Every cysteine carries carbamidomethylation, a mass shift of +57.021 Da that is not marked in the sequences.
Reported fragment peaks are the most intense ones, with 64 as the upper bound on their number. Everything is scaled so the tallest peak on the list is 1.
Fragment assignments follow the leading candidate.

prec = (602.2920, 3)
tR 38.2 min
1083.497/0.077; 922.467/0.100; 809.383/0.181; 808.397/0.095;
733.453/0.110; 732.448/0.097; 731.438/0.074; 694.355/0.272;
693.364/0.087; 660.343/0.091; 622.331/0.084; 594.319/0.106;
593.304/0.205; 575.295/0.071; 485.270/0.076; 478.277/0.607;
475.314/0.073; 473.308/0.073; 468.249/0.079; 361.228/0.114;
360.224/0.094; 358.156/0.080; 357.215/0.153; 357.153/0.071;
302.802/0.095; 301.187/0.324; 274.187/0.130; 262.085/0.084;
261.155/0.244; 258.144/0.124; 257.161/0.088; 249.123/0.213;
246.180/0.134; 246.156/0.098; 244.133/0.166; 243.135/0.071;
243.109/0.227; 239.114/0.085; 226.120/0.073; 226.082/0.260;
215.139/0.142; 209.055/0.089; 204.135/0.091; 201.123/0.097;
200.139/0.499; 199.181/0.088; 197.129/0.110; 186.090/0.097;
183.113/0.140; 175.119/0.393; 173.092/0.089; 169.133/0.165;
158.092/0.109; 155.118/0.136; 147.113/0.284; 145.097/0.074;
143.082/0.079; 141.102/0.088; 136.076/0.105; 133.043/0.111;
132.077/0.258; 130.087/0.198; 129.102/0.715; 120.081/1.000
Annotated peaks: y(1) +R 175.119; y(2) +V 274.187; y(4) +GF 478.277; y(5) +N[Deamidated] 593.304; y(6) +T 694.355; y(7) +D 809.383; y(8) +L 922.467; b(2) +KE 258.144; b(4) +NI 485.270; b(4)²⁺ 243.135; b(5) +H 622.331; y(1)-NH3 158.092; y(2)-NH3 257.161; b(4)-NH3 468.249; imm(F) 120.081; imm(C(cam)) 133.043
Sequence: KENIHTCLDTN[Deamidated]GFVR
Confidence: near certain
Mods: deamidation on N11
Formula: C76H121N23O26S
Calculated monoisotopic mass: 1803.8574 Da
Precursor mass error: -1.8 ppm
Explained intensity: 34%
Cleavages seen: 10 of 14
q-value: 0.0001
Protein: Pyruvate formate-lyase-activating enzyme (pflA, B4EV97)
Protein positions: 97-111
Precursor neutral mass: 1803.854 Da

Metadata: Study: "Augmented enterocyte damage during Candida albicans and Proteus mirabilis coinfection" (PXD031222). Organisms in this study: Candida albicans and Proteus mirabilis HI4320. Pellets were bead-beaten in SDS lysis buffer; supernatants were concentrated on C4 SPE. Proteins were reduced, alkylated, acetone-precipitated and digested with trypsin/LysC. Nano-LC on a 50 cm C18 column, positive ESI, Q Exactive HF data-dependent Top15 HCD, label-free. Enzymatic digestion was performed using trypsin. Data were collected on Q Exactive HF.